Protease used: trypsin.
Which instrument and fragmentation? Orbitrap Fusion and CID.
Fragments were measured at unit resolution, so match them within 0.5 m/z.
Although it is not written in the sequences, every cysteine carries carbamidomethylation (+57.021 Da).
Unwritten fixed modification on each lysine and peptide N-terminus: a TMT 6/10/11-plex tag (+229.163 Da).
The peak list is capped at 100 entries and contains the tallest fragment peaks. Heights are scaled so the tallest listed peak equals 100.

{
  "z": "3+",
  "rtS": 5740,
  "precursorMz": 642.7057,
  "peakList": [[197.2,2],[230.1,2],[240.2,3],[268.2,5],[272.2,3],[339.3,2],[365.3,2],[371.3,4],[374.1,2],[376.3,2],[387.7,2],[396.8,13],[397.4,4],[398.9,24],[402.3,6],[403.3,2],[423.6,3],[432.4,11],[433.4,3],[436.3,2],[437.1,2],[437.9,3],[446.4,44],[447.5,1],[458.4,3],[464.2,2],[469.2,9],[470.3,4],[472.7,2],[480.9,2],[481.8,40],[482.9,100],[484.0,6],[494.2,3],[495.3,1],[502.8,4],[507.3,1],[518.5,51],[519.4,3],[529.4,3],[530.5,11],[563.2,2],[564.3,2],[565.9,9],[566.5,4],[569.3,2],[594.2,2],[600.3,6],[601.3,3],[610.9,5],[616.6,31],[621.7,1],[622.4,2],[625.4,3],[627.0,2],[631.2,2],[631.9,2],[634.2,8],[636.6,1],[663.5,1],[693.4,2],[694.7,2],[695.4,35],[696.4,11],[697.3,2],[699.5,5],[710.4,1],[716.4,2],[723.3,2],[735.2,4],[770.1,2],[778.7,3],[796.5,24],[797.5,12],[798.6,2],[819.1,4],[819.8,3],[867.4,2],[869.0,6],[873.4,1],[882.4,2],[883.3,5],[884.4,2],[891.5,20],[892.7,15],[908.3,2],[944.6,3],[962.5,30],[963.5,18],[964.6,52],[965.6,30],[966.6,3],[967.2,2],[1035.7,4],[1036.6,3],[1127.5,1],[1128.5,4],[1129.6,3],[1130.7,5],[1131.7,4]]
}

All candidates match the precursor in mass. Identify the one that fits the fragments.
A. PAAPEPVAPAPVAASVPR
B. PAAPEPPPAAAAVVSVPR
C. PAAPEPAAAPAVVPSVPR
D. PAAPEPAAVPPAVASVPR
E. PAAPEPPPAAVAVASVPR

Best fit: A
Compare the matched b and y ions: 21 for A, 12 for B, 8 for C, 14 for D and 14 for E.

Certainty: 99%
Peak assignments: 272.2 is y2, 371.3 is y3, 396.8 is b6++, 398.9 is y8++, 446.4 is b7++, 469.2 is b3, 470.3 is b3 13C, 481.8 is b8++, 482.9 is y10++, 518.5 is y11++, 529.4 is y5, 530.5 is b9++, 565.9 is b10++, 600.3 is y6, 616.6 is y13++, 695.4 is b5, 696.4 is b5 13C, 796.5 is y8, 797.5 is y8 13C, 867.4 is y9, 891.5 is b7, 944.6 is b8-H2O, 962.5 is b8, 963.5 is b8 13C, 964.6 is y10, 965.6 is y10 13C, 1035.7 is y11, 1036.6 is y11 13C, 1130.7 is b10, 1131.7 is b10 13C